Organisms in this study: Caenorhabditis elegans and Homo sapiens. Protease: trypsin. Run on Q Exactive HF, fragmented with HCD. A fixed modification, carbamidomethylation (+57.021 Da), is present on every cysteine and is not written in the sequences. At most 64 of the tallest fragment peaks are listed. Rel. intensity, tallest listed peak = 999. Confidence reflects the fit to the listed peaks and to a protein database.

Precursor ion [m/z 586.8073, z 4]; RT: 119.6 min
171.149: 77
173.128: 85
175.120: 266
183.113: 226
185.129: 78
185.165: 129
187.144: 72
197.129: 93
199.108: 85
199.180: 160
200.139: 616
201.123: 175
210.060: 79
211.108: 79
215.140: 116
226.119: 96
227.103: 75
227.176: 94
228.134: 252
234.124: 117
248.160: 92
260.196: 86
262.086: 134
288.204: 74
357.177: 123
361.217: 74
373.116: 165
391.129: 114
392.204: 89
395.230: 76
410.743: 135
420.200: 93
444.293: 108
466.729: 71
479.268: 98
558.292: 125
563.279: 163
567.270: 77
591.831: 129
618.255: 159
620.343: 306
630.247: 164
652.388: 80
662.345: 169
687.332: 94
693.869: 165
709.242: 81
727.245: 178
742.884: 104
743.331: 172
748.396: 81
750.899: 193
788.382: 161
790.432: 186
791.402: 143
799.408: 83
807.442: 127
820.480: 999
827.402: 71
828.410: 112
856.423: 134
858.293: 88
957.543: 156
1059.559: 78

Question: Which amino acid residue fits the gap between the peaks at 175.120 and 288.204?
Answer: Here the gap is 113.084, a match for leucine or isoleucine (L/I) with its residue mass of 113.084.

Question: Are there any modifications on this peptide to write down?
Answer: Yep: oxidation on M5.

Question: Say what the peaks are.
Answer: y_1 (175.120), internal IL-28 (199.180), a_2 (200.139), b_2-17 (211.108), internal PQ (226.119), internal IL (227.176), b_2 (228.134), internal NM(ox) (262.086), y_2 (288.204), b_3 (357.177), internal ENM(ox)-18 (373.116), internal ENM(ox) (391.129), y_8^2 (410.743), internal GPQH (420.200), y_4 (444.293), y_9^2 (479.268), y_20^4 (558.292), y_11^2 (591.831), b_5 (618.255), y_12^2 (620.343), y_6 (652.388), y_13^2 (693.869), y_14^2 (750.899), y_15^2 (807.442), y_8 (820.480), b_7-17 (827.402), y_9 (957.543)

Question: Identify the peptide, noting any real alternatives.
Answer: NLENM(ox)ILNFGPQHPAAHGVLR [very high]